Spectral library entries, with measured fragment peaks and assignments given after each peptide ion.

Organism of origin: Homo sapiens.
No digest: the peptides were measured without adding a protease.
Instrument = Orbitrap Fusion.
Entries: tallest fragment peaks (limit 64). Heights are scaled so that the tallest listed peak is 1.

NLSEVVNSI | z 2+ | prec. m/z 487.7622
84.043/0.16 [immonium E-H2O]
86.096/1.00 [immonium L/I]
87.055/0.10 [a1]
101.071/0.08
102.055/0.09 [immonium E]
103.039/0.06
104.107/0.05
120.081/0.04
129.066/0.04
129.102/0.06
132.102/0.49 [y1]
136.075/0.05
155.118/0.05
173.128/0.35
173.477/0.08
173.487/0.21
183.113/0.09
184.073/0.11 [int. NS-H2O]
189.087/0.06 [int. SE-CO]
197.128/0.08
199.180/0.04
200.139/0.29 [a2]
201.113/0.06
201.124/0.20 [y2-H2O]
202.082/0.11 [int. NS]
211.108/0.06 [b2-NH3]
214.417/0.04
217.082/0.08 [int. SE]
219.134/0.32 [y2]
228.134/0.20 [b2]
230.113/0.08
242.151/0.08
243.134/0.11
270.145/0.07
297.156/0.05 [b3-H2O]
315.166/0.09 [b3]
316.150/0.14 [y3-NH3]
333.177/0.11 [y3]
369.215/0.05
402.199/0.05
413.208/0.04
415.218/0.08 [y4-NH3]
422.214/0.09
426.200/0.06 [b4-H2O]
432.243/0.05 [y4]
435.202/0.06
444.208/0.04 [b4]
453.176/0.04
497.274/0.05
498.253/0.04
505.703/0.04
515.282/0.15 [a5]
543.278/0.21 [b5]
642.346/0.14 [b6]
715.364/0.10
730.366/0.07 [y7-NH3]
747.386/0.09 [y7]
756.393/0.14 [b7]
774.400/0.09
825.416/0.06 [b8-H2O]
826.401/0.13 [b8-NH3]
843.422/0.25 [b8]
956.504/0.25
973.432/0.12
P(correct): 99%

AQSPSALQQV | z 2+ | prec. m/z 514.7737
84.044/0.45 [immonium Q-NH3]
86.096/0.75 [immonium L/I]
89.071/0.32
101.071/0.43 [immonium Q]
118.086/0.25 [y1]
120.081/0.16
129.066/0.12
129.102/0.13
136.076/0.11
143.118/0.11
166.050/0.09
173.480/0.16
175.087/0.09
183.076/0.35 [b2-NH3]
183.113/0.22
185.092/0.13 [int. SP]
185.129/0.10 [int. AL]
200.103/0.82 [b2]
228.135/0.59 [y2-H2O]
229.119/0.39 [y2-NH3]
238.119/0.24 [int. PSA-H2O]
240.098/0.20
242.150/0.13 [int. LQ]
246.145/0.56 [y2]
254.114/0.14
256.130/0.24 [int. PSA]
270.109/0.11 [b3-NH3]
287.136/0.44 [b3]
313.189/0.10 [int. ALQ]
325.152/0.16
339.167/0.10
340.150/0.11
343.162/0.13 [int. SPSA]
356.194/0.23 [y3-H2O]
357.178/0.24 [y3-NH3]
374.205/0.45 [y3]
392.205/0.11
400.717/0.12
436.182/0.09
449.189/0.11
465.767/0.30
470.261/0.11 [y4-NH3]
471.222/0.15 [b5]
487.288/0.36 [y4]
497.274/0.12 [int. PSALQ]
507.221/0.10
524.249/0.34 [b6-H2O]
542.259/0.74 [b6]
554.342/0.10
558.328/0.16 [y5]
584.304/0.14
637.333/0.38 [b7-H2O]
655.345/0.83 [b7]
693.280/0.11
712.367/0.20
725.389/0.14 [y7-NH3]
742.412/0.92 [y7]
765.393/0.22 [b8-H2O]
783.403/0.76 [b8]
829.444/0.62 [y8]
840.349/0.17
893.448/0.24 [b9-H2O]
911.463/1.00 [b9]
1010.532/0.36
P(correct): 99%